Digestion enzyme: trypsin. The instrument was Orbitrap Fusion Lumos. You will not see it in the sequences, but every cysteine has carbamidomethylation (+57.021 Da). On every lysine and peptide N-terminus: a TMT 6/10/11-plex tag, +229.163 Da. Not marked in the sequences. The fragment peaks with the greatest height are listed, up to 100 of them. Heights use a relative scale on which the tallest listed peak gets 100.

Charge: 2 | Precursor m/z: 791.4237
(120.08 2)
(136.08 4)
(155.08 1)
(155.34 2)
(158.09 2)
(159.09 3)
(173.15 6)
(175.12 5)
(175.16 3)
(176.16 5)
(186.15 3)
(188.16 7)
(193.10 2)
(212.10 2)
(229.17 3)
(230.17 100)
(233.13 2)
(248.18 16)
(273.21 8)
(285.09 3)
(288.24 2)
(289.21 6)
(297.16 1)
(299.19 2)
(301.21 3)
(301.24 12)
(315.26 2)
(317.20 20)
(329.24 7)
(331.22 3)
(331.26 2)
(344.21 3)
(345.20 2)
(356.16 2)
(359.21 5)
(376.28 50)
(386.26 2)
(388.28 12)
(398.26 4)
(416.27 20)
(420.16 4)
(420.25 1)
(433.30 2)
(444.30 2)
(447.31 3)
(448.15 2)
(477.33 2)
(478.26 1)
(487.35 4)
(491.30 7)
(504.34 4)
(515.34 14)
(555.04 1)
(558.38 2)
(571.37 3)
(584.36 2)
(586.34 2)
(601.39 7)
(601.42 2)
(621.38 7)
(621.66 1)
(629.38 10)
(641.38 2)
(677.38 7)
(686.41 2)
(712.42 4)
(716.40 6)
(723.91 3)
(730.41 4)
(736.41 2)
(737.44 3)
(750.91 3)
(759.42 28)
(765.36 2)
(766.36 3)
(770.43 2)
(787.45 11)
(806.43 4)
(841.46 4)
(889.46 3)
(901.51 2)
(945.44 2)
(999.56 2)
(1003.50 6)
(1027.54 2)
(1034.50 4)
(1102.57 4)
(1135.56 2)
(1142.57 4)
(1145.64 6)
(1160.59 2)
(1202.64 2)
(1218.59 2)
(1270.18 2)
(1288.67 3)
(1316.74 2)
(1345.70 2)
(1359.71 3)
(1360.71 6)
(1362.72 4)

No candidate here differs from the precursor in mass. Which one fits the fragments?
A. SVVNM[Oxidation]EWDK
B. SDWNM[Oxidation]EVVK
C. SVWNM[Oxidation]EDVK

Result: A, SVVNM[Oxidation]EWDK. b and y ion matches: 8 for A, 2 for B and 4 for C.

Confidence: 0.99
Fragment assignments: {"Imm-W": 159.09, "whole tag": 230.17, "a1+": 289.21, "b1+": 317.20, "y1+": 376.28, "a2+": 388.28, "b2-H2O+": 398.26, "b2+": 416.27, "a3+": 487.35, "y2+": 491.30, "b3+": 515.34, "a4+": 601.39, "b4+": 629.38, "y3+": 677.38, "b5-CH4SO+": 712.42, "prec-CH4SO++": 759.42, "y4+": 806.43, "b6-CH4SO+": 841.46, "y5-CH4SO+": 889.46, "y6-CH4SO+": 1003.50, "b7-CH4SO+": 1027.54, "y7-CH4SO+": 1102.57, "b8-CH4SO+": 1142.57}